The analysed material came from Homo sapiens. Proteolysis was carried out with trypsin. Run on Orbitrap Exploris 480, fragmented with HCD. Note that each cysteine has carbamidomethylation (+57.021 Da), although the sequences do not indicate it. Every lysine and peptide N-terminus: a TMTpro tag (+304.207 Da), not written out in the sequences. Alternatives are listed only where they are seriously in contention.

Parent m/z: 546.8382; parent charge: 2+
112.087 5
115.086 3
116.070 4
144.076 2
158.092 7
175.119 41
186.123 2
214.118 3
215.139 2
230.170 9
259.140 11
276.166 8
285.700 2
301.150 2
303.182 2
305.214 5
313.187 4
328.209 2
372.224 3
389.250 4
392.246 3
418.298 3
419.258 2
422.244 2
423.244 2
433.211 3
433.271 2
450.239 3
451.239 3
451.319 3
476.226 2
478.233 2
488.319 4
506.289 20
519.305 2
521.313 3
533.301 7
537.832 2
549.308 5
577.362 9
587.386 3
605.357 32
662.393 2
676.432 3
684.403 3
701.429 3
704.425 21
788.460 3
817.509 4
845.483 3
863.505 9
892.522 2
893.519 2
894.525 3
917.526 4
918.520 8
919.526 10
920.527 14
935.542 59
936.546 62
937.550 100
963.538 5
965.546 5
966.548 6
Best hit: SNVVITR [very high, 99%]
Modified residues: only the fixed ones | Formula: C41[13C]7H86N12[15N]2O14 | Error: -0.5 ppm | Matched intensity: 34% | Protein match: Kinectin (KTN1, Q86UP2)
Annotation:
112.09: Imm-R-NH3
158.09: y1-NH3
175.12: y1
259.14: y2-NH3
276.17: y2
305.21: cleaved tag
313.19: internal NVV
372.22: y3-NH3
389.25: y3
392.25: b1
488.32: y4
506.29: b2
537.83: prec-H2O^2
577.36: a3
587.39: y5
605.36: b3
676.43: a4
684.40: y6-NH3
701.43: y6
704.43: b4
817.51: b5